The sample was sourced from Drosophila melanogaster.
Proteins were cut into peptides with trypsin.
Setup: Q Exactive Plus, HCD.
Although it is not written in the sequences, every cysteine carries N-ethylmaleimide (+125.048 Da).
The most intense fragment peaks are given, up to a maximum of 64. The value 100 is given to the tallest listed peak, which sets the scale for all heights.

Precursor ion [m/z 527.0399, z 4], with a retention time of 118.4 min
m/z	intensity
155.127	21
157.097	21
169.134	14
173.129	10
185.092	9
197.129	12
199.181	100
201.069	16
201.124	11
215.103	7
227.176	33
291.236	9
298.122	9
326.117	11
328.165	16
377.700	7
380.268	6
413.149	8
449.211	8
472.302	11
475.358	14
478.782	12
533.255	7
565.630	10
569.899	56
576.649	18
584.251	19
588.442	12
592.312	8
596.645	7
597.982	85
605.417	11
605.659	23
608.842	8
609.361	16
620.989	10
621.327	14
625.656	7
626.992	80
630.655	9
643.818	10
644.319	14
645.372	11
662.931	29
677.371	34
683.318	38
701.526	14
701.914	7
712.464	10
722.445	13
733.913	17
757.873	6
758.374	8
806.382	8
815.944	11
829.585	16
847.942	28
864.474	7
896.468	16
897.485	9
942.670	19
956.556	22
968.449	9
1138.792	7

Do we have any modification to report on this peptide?
The answer is yes: oxidation on M8 and a heavy SILAC label on K17.

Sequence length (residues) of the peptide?
Residues: 17.

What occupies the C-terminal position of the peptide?
Lysine (K)

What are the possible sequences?
LLSPCLHM(ox)LPHLHFGLK(+8)
How sure: very high, 99%

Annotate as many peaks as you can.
[(155.13, "y1"), (472.30, "y4"), (609.36, "y5"), (722.45, "y6"), (956.56, "y8"), (478.78, "y8(2+)"), (608.84, "y10(2+)"), (677.37, "y11(2+)"), (733.91, "y12(2+)"), (847.94, "y13(2+)"), (565.63, "y13(3+)"), (896.47, "y14(2+)"), (597.98, "y14(3+)"), (626.99, "y15(3+)"), (227.18, "b2"), (645.37, "y11-CH4SO(2+)"), (701.91, "y12-CH4SO(2+)"), (815.94, "y13-CH4SO(2+)"), (864.47, "y14-CH4SO(2+)"), (199.18, "a2"), (157.10, "internal SP-CO"), (173.13, "internal LS-CO"), (185.09, "internal SP"), (201.12, "internal LS"), (298.12, "internal PC-CO"), (326.12, "internal PC"), (413.15, "internal SPC")]

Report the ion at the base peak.
At m/z 199.181 the ion is a2, which denotes the first 2 residues (LL), charge 1+, minus CO.

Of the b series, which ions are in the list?
b2.

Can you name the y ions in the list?
y1, y4, y5, y6, y8, y10, y11, y12, y13, y14 and y15.

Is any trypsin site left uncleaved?
Missed sites: 0.